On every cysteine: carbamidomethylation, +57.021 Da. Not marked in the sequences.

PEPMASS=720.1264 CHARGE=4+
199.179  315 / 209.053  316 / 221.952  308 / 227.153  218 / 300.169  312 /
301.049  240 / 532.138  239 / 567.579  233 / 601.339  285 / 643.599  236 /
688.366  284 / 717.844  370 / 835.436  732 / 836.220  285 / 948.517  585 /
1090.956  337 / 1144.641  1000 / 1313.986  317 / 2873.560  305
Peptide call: LWGEPLRPFHAEYHPVIFSAIQNR
Probability: 90%
Mods: none
Theoretical neutral mass: 2876.4875 Da
Explained intensity: 46%
Backbone bonds with an ion: 6 of 23
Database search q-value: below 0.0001
Residues whose order the peaks leave open: L1-W2, G3-H14, P15-V16, A20-R24
Fragment ions: 300.169 (b2), 601.339 (y5), 688.366 (y6), 835.436 (y7), 948.517 (y8), 1144.641 (y10)

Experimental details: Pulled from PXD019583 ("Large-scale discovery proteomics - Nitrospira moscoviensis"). The origin of the sample is Nitrospira moscoviensis. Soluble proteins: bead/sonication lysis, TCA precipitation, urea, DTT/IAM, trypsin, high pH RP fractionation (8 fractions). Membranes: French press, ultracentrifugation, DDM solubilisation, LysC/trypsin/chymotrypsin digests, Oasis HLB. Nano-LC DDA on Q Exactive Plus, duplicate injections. The proteins were cleaved with trypsin.